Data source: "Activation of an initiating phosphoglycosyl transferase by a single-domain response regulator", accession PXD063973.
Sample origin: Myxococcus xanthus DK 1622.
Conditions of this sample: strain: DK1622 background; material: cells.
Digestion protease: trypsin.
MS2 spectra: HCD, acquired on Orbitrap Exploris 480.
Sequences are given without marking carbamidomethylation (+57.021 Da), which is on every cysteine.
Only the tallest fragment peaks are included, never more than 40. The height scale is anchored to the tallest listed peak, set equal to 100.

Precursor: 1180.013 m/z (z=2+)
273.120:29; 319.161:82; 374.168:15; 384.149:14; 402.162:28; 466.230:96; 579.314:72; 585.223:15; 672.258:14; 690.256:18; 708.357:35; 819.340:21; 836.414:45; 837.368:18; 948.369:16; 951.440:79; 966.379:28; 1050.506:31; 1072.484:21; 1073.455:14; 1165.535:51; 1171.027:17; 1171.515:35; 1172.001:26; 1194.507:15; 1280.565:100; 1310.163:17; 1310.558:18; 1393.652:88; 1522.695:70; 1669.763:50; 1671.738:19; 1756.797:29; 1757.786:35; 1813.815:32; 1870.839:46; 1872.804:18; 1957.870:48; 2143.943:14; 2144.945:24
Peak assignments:
ion	m/z
y11	1280.565
y4	466.230
y12	1393.652
y3	319.161
y8	951.440
y5	579.314
y13	1522.695
y10	1165.535
y14	1669.763
y18	1957.870
y17	1870.839
y7	836.414
y6	708.357
precursor-NH3++	1171.515
y15 isotope	1757.786
y16	1813.815
y9	1050.506
y15	1756.797
b3	273.120
b4	402.162
b10	966.379
y20 isotope	2144.945
b10-H2O	948.369
b7-H2O	585.223
a4	374.168
y20	2143.943
b8-H2O	672.258
b4-H2O	384.149
Ranking:
#1 SQGESGGSFELDDVDQELFDGK (near certain, 99%)
Calculated monoisotopic mass: 2358.0135 Da; Intensity explained: 85%; Bonds covered: 18 of 21; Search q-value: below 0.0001; From protein: Ribosomal protein L32p (MXAN_4774, Q1D337); Location: 116-137; Order not shown by the fragments: S1-Q2, D20-K22